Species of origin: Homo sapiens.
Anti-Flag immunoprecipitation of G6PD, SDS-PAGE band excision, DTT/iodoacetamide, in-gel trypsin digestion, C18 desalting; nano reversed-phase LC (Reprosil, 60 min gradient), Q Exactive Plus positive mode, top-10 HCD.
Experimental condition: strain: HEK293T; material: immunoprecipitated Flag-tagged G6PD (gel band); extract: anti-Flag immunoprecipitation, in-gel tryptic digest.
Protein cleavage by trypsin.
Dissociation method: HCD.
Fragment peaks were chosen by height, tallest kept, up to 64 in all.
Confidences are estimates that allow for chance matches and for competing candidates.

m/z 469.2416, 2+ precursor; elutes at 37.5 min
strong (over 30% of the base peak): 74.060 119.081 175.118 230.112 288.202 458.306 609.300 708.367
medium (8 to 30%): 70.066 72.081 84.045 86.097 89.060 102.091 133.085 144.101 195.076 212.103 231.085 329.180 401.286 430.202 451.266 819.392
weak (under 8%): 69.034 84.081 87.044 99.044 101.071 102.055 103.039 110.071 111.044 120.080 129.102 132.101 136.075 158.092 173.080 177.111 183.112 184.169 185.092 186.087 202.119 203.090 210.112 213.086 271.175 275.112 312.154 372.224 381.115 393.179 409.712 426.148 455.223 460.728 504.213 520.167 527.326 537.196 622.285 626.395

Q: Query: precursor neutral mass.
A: First m/z − 1.00728, then × 2: 936.469 Da.

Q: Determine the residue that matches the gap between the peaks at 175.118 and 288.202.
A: The match is leucine or isoleucine (L/I): gap 113.084, residue mass 113.084.

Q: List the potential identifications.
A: TQVC(+47.98)GILR
Reliability: 90%
Close rivals: none in contention

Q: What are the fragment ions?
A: imm V (72.081); a1 (74.060); imm Q-NH3 (84.045); imm L/I (86.097); imm Q (101.071); y1-NH3 (158.092); y1 (175.118); a2 (202.119); b2-H2O (212.103); b2-NH3 (213.086); b2 (230.112); y2-NH3 (271.175); y2 (288.202); b3-NH3 (312.154); b3 (329.180); y3 (401.286); y4 (458.306); parent-NH3(2+) (460.728); b5-NH3 (520.167); b5 (537.196); y5 (609.300); y6 (708.367); y7-NH3 (819.392)

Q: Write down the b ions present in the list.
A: b2, b3 and b5.

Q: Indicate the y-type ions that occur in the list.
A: y1, y2, y3, y4, y5 and y6.

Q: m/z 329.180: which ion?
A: Ion b3 is the peak at m/z 329.180: the first 3 residues (TQV), charge 1+.